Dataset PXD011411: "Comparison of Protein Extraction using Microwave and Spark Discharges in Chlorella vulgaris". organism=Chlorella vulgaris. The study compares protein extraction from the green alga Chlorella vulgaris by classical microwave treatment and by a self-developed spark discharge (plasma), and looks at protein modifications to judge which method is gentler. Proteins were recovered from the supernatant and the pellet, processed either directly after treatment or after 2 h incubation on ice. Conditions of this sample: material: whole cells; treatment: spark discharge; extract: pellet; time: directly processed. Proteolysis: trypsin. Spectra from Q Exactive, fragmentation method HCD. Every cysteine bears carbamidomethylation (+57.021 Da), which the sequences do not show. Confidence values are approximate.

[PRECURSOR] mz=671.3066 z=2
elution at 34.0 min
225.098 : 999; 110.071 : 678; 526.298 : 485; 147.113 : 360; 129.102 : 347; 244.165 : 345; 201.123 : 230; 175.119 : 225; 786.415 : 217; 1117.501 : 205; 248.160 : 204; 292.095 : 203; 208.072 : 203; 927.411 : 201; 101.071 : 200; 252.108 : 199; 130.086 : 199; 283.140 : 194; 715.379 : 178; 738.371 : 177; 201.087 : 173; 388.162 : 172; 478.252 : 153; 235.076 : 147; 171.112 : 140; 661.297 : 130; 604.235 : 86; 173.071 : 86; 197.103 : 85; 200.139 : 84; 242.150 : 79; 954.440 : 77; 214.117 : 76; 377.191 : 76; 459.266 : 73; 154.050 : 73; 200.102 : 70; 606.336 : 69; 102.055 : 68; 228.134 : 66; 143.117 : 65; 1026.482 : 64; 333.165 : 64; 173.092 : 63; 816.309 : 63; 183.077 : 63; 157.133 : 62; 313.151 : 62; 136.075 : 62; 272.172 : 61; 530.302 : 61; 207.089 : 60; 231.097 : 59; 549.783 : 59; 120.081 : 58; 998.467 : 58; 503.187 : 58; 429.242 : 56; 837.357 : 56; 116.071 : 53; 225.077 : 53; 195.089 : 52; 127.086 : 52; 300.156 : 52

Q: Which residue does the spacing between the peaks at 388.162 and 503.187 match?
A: The distance between the peaks is 115.025, which fits the residue mass of aspartate (D), 115.027.

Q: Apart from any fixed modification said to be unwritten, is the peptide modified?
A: None.

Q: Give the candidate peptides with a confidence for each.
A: SHYDTPDPANPK
Assignment confidence: very high, 99%
Next best: n/a

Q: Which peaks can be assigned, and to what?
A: 225.098 [b2]; 110.071 [imm(H)]; 526.298 [y5]; 147.113 [y1]; 129.102 [y1-H2O]; 244.165 [y2]; 1117.501 [y10]; 130.086 [y1-NH3]; 283.140 [PAN internal]; 738.371 [y7]; 388.162 [b3]; 604.235 [b5]; 197.103 [a2]; 954.440 [y9]; 816.309 [b7]; 136.075 [imm(Y)]; 207.089 [b2-H2O]; 503.187 [b4]; 429.242 [y4]

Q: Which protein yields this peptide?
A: EF-hand domain-containing protein (D9Q98_003621, A0A9D4YYP6), residues 53 to 64.